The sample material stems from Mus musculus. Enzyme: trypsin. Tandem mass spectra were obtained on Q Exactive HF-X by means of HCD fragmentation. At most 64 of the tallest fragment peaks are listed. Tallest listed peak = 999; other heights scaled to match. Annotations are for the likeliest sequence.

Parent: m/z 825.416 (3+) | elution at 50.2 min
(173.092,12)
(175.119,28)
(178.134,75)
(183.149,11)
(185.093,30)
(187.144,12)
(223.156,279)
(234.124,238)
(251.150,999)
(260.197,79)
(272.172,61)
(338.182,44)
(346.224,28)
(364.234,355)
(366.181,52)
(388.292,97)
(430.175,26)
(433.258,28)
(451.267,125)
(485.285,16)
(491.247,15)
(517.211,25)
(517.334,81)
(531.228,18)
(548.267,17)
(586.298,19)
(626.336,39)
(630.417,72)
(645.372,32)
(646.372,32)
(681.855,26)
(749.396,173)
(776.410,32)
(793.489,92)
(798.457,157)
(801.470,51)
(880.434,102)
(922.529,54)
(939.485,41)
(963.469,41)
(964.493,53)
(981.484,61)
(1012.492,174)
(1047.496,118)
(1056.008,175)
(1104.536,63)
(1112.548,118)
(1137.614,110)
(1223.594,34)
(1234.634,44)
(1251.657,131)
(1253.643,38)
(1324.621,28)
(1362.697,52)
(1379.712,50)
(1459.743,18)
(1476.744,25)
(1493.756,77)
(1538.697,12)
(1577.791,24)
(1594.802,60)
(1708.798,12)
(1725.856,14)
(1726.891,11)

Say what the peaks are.
260.197 [y2 +IK]; 388.292 [y3 +K]; 517.334 [y4 +E]; 630.417 [y5 +L]; 793.489 [y6 +Y]; 922.529 [y7 +E]; 1137.614 [y9 +TN]; 1251.657 [y10 +N]; 626.336 [y10(2+)]; 1379.712 [y11 +Q]; 1493.756 [y12 +N]; 1594.802 [y13 +T]; 1725.856 [y14 +M]; 1012.492 [y17(2+) +PSN]; 1056.008 [y18(2+) +S]; 1112.548 [y19(2+) +I]; 251.150 [b2 +LH]; 364.234 [b3 +I]; 451.267 [b4 +S]; 749.396 [b7 +PSN]; 880.434 [b8 +M]; 981.484 [b9 +T]; 491.247 [b9(2+)]; 548.267 [b10(2+) +N]; 1223.594 [b11 +Q]; 1234.634 [y10-NH3]; 1362.697 [y11-NH3]; 681.855 [y11-NH3(2+)]; 1476.744 [y12-NH3]; 1577.791 [y13-NH3]; 1047.496 [y18-NH3(2+)]; 346.224 [b3-H2O]; 433.258 [b4-H2O]; 963.469 [b9-H2O]; 223.156 [a2]; 185.093 [internal-SP]; 338.182 [internal-HIS]; 430.175 [internal-PSNM]

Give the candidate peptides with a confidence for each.
  LHISPSNMTNQNTNEYLEKIK, probability 0.99

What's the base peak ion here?
m/z 251.150 is due to b2, that is, the first 2 residues (LH), charge 1+.

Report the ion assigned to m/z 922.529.
That peak, m/z 922.529, is y7: the last 7 residues (EYLEKIK), charge 1+.

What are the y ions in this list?
y2, y3, y4, y5, y6, y7, y9, y10, y11, y12, y13, y14, y17, y18 and y19.